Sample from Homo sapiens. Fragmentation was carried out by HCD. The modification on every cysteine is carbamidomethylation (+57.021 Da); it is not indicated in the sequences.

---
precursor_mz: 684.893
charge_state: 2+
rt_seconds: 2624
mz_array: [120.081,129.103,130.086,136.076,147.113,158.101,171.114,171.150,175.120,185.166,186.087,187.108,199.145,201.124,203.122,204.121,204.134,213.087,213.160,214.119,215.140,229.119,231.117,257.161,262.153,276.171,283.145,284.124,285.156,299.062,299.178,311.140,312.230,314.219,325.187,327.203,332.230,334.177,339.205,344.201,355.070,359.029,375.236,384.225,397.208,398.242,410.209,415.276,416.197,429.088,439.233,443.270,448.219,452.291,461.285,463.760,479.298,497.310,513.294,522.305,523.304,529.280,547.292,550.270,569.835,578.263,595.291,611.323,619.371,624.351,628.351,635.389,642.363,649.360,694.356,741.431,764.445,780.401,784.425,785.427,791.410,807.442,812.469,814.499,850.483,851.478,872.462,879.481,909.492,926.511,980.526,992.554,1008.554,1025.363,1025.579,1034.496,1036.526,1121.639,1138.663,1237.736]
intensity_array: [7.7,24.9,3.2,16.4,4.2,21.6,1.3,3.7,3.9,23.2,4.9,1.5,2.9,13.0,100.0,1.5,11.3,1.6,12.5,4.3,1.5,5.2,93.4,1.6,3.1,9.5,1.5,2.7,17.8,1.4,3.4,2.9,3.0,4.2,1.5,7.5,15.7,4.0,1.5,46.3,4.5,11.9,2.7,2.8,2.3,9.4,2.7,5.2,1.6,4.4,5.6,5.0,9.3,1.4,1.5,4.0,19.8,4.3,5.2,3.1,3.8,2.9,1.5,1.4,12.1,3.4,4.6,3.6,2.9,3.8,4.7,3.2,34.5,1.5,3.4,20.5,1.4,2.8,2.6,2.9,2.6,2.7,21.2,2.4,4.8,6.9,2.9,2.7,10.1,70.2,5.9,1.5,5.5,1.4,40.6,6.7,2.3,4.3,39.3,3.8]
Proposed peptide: MVLVNAVYFKGK
Conf.: very high, 99%
Theoretical neutral mass: 1367.7635 Da | Cleavages seen: 11 of 11 | Precursor neutral mass: 1367.771 Da
Ion assignments:
imm F 120.081
y1-H2O 129.103
y1-NH3 130.086
imm Y 136.076
y1 147.113
internal-AV 171.114
internal-VL-CO 185.166
internal-NA 186.087
y2-NH3 187.108
a2 203.122
y2 204.134
internal-VL 213.160
internal-VN 214.119
b2 231.117
internal-FK 276.171
internal-YF-CO 283.145
internal-VNA 285.156
internal-YF 311.140
internal-VLV 312.230
y3-H2O 314.219
internal-LVN 327.203
y3 332.230
internal-AVY 334.177
b3 344.201
internal-VNAV 384.225
internal-LVNA 398.242
internal-VYF 410.209
a4 415.276
internal-YFK 439.233
b4 443.270
internal-NAVY 448.219
y4-H2O 461.285
y8(2+) 463.760
y4 479.298
y9(2+) 513.294
y10(2+) 569.835
b6-NH3 611.323
y11(2+) 619.371
b6 628.351
y5 642.363
y6 741.431
y7 812.469
y8-NH3 909.492
y8 926.511
y9-NH3 1008.554
y9 1025.579
y10-NH3 1121.639
y10 1138.663
y11 1237.736